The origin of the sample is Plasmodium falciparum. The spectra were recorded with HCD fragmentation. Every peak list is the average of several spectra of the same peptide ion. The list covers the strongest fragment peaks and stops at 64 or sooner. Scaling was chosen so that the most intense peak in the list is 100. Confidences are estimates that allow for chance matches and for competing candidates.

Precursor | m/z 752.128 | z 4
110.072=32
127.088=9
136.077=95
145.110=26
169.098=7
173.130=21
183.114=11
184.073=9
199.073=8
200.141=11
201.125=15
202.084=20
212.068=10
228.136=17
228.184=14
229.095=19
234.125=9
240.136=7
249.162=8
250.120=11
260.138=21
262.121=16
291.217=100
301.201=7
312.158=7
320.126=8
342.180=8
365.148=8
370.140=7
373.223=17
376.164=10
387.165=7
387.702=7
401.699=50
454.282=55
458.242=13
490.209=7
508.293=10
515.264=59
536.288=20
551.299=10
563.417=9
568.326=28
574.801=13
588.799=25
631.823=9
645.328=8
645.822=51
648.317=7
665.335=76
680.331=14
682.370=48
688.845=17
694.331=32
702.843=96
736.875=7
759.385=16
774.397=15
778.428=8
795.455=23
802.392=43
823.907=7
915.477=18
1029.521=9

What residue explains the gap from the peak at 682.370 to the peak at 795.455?
Peak-to-peak difference 113.085; matches leucine or isoleucine (L/I), residue mass 113.084.

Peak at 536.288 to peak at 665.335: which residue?
A gap of 129.047 fits glutamate (E), residue mass 129.043.

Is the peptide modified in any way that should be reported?
Yes. What should be reported: an iTRAQ 4-plex tag on the N-terminus and an iTRAQ 4-plex tag on K22.

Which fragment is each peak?
y_1 291.217
b_10²⁺ 702.843
imm(Y) 136.077
b_4 665.335
b_7²⁺ 515.264
y_2 454.282
b_9²⁺ 645.822
b_5²⁺ 401.699
y_4 682.370
b_5 802.392
b_10-NH3²⁺ 694.331
imm(H) 110.072
y_3 568.326
cleaved tag 145.110
b_8²⁺ 588.799
y_5 795.455
b_1 260.138
internal-SI-CO 173.130
b_3 536.288
internal-SN 202.084
internal-NN 229.095
b_6 915.477
b_2 373.223
internal-IN 228.136
internal-NF 262.121
b_11²⁺ 759.385
internal-SI 201.125
a_5 774.397
b_6²⁺ 458.242
internal-SI-H2O 183.114
internal-IN-CO 200.141
internal-NFN 376.164
y_3-NH3 551.299
a_3 508.293
internal-SN-H2O 184.073
b_7 1029.521
internal-NF-CO 234.125
internal-SNY 365.148
internal-NNI 342.180
y_5-NH3 778.428
internal-NFNN 490.209
b_12²⁺ 823.907

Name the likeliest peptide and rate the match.
(itraq4)-DLYEHINFNNIESISNYLNNYK(itraq4)
Estimated confidence: near certain

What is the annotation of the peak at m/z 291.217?
You are looking at y_1 at m/z 291.217, which corresponds to the last residue (K), charge 1+.

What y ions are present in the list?
y1, y2, y3, y4 and y5.

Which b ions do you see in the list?
b1, b2, b3, b4, b5, b6, b7, b8, b9, b10, b11 and b12.